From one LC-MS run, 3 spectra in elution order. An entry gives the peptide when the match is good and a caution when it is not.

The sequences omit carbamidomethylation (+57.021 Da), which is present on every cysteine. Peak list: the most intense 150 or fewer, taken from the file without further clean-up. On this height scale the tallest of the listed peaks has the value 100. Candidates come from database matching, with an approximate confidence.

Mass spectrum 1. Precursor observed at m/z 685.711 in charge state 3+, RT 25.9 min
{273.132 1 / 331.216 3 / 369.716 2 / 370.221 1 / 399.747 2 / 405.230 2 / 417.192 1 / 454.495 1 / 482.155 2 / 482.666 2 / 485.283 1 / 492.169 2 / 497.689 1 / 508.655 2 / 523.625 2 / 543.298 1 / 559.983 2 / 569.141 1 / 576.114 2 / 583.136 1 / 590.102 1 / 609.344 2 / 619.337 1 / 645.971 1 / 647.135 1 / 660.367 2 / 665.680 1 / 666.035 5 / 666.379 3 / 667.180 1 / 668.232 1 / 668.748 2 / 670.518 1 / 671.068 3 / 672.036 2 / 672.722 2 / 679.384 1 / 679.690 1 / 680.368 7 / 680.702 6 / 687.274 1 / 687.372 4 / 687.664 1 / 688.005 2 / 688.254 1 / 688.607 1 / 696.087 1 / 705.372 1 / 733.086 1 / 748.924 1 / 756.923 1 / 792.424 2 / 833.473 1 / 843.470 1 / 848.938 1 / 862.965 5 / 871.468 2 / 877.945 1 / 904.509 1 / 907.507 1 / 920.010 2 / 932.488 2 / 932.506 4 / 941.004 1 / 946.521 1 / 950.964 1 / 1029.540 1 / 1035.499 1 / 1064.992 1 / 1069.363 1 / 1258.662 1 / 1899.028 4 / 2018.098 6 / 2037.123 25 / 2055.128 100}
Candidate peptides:
#1 RVGGATYQVPVEVRPDRR (prob. 60%)
Precursor neutral mass: 2054.111 Da
Fragment matches:
ion	m/z
y(2)	331.216
y(4)	543.298
y(6)^2+	399.747
y(14)^2+	843.470
y(17)	1899.028
b(7)	705.372
b(9)	932.488
b(10)	1029.540
b(14)^2+	756.923
b(16)^2+	862.965
b(17)^2+	941.004
b(7)-H2O	687.372
a(9)	904.509
precursor	2055.128

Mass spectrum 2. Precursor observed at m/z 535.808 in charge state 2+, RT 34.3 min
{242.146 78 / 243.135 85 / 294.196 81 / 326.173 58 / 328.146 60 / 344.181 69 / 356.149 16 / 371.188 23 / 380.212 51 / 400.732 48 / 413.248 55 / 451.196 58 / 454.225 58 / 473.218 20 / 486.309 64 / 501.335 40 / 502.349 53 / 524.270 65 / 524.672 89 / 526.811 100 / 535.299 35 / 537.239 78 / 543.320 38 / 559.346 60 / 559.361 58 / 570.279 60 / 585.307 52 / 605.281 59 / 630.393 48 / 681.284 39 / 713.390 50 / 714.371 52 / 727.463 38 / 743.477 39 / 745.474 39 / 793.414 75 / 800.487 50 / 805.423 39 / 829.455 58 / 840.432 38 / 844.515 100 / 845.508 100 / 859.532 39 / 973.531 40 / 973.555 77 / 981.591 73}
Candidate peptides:
#1 PETIEIQLK (prob. 99%)
Protein: PadR-family transcriptional regulator (CCNA_03519, A0A0H3CBT0)
Protein positions: 2-10
Protein's organism: Caulobacter vibrioides
Precursor neutral mass: 1069.601 Da
Fragment matches:
ion	m/z
y(4)	501.335
y(5)	630.393
y(6)	743.477
y(7)	844.515
y(8)	973.555
b(3)	328.146
b(5)	570.279
b(7)-H2O	793.414
precursor-H2O^2+	526.811
internal-ETI-H2O	326.173
internal-ETI	344.181

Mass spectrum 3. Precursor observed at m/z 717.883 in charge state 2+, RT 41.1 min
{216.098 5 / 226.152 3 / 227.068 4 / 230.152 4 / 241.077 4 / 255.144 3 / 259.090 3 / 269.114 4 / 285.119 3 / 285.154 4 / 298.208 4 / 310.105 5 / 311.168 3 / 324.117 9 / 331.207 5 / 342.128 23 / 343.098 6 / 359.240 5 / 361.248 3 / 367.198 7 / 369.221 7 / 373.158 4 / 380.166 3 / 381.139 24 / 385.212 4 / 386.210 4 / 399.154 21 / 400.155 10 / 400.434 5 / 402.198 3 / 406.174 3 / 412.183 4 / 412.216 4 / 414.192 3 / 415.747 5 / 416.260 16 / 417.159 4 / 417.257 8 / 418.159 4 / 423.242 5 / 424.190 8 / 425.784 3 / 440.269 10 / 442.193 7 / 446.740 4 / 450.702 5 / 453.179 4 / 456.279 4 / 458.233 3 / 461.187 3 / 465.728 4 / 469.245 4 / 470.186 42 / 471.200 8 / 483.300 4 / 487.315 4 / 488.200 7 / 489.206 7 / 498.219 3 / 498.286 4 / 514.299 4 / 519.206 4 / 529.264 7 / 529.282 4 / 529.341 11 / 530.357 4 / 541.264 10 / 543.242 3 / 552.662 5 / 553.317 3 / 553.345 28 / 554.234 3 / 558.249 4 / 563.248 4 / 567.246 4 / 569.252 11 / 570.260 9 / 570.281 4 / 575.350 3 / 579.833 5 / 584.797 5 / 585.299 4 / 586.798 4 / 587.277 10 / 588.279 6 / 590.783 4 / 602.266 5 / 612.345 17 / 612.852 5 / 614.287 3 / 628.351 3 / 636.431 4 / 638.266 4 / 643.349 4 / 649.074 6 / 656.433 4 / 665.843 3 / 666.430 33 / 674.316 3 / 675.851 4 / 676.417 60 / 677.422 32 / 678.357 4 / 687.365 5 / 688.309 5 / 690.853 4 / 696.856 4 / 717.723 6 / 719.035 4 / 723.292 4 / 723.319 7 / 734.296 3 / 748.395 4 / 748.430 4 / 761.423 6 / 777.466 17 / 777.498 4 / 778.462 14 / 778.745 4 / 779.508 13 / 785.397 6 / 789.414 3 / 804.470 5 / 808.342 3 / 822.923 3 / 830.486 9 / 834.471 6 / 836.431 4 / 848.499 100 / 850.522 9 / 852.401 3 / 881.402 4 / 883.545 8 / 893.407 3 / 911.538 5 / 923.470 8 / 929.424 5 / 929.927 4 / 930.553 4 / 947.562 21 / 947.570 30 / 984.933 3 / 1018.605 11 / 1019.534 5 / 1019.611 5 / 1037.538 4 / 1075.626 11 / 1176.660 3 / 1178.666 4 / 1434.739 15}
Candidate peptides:
#1 EETGAVATFIGLAR (prob. 99%)
Protein: Molybdopterin synthase catalytic subunit (moaE, Q9AC50)
Protein positions: 24-37
Protein's organism: Caulobacter vibrioides
Precursor neutral mass: 1433.751 Da
Fragment matches:
ion	m/z
y(3)	359.240
y(4)	416.260
y(5)	529.341
y(6)	676.417
y(7)	777.466
y(8)	848.499
y(9)	947.570
y(10)	1018.605
y(11)	1075.626
y(12)	1176.660
b(2)	259.090
b(4)	417.159
b(5)	488.200
b(6)	587.277
y(8)-H2O	830.486
y(8)-H2O^2+	415.747
y(9)-NH3	930.553
y(12)-H2O^2+	579.833
b(2)-H2O	241.077
b(3)-H2O	342.128
b(4)-H2O	399.154
b(5)-H2O	470.186
b(6)-H2O	569.252
b(4)-H2O M+1	400.155
b(6)-H2O M+1	570.260
b(6) M+1	588.279
y(6) M+1	677.422
y(10) M+1	1019.611

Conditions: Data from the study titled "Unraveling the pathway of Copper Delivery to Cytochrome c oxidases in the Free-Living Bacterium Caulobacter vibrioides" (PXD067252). The origin of the sample is Caulobacter vibrioides NA1000. Conditions of this sample: strain: NA1000; material: whole cells. Proteolytic enzyme: trypsin. Acquisition was done on timsTOF Pro.